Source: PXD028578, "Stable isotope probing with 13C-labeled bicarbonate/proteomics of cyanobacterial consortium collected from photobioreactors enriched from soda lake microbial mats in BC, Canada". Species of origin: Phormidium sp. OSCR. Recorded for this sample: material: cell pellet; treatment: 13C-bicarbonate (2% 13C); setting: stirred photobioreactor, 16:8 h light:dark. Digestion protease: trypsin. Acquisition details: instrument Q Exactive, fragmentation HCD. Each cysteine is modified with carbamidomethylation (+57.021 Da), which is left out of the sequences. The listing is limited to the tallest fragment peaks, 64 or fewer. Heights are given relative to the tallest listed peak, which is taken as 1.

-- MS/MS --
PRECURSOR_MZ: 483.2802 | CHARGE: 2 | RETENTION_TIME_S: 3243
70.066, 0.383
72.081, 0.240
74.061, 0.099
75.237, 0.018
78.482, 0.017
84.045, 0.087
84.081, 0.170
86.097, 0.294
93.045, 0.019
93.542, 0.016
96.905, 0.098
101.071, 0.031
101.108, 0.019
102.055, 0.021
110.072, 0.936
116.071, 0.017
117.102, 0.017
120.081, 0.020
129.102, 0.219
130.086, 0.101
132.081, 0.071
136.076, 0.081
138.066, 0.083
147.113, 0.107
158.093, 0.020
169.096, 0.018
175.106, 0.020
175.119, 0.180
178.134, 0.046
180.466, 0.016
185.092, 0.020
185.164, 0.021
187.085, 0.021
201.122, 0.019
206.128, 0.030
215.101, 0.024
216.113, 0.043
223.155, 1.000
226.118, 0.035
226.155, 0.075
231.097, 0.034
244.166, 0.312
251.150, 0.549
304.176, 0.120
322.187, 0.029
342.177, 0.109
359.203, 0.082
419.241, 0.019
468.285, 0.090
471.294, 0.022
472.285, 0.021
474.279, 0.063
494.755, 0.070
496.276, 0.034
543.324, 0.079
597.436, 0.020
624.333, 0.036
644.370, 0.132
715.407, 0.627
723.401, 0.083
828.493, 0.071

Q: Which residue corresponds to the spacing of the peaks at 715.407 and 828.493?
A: They sit 113.086 apart, and that matches leucine or isoleucine (L/I) (residue mass 113.084).

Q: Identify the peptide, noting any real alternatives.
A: HIATAIPSR
Probability: 99%

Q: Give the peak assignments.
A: 175.119 (y1), 359.203 (y3), 472.285 (y4), 543.324 (y5), 644.370 (y6), 715.407 (y7), 828.493 (y8), 251.150 (b2), 322.187 (b3), 158.093 (y1-NH3), 342.177 (y3-NH3), 223.155 (a2), 185.092 (internal PS), 70.066 (imm(P)), 74.061 (imm(T)), 86.097 (imm(L/I)), 110.072 (imm(H))

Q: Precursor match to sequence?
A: m/z calculated: 483.2800. Resulting error: +0.4 ppm.

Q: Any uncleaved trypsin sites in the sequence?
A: Count: 0.

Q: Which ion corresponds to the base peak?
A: The m/z 223.155 peak is a2, meaning the first 2 residues (HI), charge 1+, minus CO.

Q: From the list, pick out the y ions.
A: y1, y3, y4, y5, y6, y7 and y8.